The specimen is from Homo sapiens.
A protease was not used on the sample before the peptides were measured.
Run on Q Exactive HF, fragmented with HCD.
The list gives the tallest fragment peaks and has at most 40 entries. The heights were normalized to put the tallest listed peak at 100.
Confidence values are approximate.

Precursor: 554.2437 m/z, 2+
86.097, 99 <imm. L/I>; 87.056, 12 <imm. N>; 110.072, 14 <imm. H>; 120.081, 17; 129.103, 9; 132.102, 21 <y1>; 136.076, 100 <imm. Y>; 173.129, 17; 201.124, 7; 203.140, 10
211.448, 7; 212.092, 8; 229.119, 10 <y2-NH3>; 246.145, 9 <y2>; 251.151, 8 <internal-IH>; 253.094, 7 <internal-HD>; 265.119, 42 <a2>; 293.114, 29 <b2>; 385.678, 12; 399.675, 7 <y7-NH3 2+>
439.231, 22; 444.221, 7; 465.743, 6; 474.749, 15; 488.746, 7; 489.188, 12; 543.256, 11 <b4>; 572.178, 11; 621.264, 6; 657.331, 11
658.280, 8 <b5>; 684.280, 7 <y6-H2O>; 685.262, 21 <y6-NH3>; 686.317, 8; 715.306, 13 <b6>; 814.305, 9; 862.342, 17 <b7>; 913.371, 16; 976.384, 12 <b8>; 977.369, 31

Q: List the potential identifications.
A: YEIHDGM(+15.99)NL
Assignment confidence: 0.99
Could also be: none

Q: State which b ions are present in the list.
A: b2, b4, b5, b6, b7 and b8.